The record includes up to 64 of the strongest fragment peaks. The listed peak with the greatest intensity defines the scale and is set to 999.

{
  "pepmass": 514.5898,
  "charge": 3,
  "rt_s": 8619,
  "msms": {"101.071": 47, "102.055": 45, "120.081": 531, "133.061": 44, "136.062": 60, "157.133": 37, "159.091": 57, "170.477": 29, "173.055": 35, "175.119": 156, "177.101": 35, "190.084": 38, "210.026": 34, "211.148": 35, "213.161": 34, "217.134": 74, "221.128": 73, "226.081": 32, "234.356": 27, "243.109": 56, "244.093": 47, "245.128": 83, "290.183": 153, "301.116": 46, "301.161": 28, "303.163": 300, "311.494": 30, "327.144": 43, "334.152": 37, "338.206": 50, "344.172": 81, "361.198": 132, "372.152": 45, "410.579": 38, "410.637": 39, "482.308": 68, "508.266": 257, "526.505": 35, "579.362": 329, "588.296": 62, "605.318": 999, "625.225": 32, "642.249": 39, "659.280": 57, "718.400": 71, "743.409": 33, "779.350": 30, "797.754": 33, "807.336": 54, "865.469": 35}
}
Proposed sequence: TFQNEGFLPFWR
Probability: 0.99
Molecular formula: C75H100N18O18
Monoisotopic mass: 1540.7463 Da
Precursor error: +0.8 ppm
Bonds covered: 6 of 11
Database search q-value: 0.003
Protein: ADP/ATP translocase (DPMN_023716, A0A9D4RBM8)
Fragment ions:
101.071: Imm-Q
102.055: Imm-E
120.081: Imm-F
159.091: Imm-W
175.119: y1
217.134: internal PF-CO
221.128: a2
226.081: internal NE-H2O
243.109: internal QN
244.093: internal NE
245.128: internal PF
301.116: internal NEG
303.163: y4^2+
334.152: internal FW
344.172: y2-NH3
361.198: y2
372.152: internal QNE
508.266: y3
588.296: y4-NH3
605.318: y4
659.280: b6-H2O
718.400: y5
807.336: b7-NH3
865.469: y6

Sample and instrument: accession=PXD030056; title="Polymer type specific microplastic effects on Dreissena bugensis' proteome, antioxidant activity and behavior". The sample analysed here came from Dreissena rostriformis bugensis. Recorded for this sample: material: digestive gland. Proteins were cut into peptides with trypsin. What were the spectra measured on? Q Exactive HF-X.